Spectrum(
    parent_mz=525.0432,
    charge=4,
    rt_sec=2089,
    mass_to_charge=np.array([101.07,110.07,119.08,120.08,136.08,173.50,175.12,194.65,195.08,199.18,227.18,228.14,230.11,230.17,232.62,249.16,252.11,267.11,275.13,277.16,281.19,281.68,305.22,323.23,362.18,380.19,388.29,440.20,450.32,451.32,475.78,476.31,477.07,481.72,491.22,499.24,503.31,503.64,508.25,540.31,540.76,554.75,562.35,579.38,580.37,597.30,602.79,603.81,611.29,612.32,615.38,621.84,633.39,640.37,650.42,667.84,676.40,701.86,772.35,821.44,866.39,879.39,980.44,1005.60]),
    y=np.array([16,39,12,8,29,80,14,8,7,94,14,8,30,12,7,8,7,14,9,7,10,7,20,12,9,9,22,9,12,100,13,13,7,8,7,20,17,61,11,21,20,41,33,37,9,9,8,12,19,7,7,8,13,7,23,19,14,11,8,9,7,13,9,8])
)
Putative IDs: {"LITQTFNHHNQLAQK(+304.21)": "99%"}
Calculated monoisotopic mass: 2096.1452 Da; Precursor error: -0.7 ppm; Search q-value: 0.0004; Species: Mus musculus; Residues the ladder does not order: T3-Q4, T5-N7
Fragment assignments: imm. Q at 101.07 | imm. H at 110.07 | imm. F at 120.08 | a2 at 199.18 | b2 at 227.18 | y2-NH3^2 at 281.68 | intact tag at 305.22 | y1 at 451.32 | int QTFN at 491.22 | y6^2 at 503.31 | b5-NH3 at 540.31 | y2-NH3 at 562.35 | y2 at 579.38 | b10^2 at 603.81 | y3-NH3 at 633.39 | y8^2 at 640.37 | y3 at 650.42 | b11^2 at 667.84 | y11^2 at 821.44 | y6 at 1005.60

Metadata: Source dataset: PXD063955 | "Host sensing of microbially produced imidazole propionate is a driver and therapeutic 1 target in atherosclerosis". Sample species: Mus musculus. For digestion, trypsin was used. The fragmentation method was HCD, and the measurements were made on Orbitrap Fusion.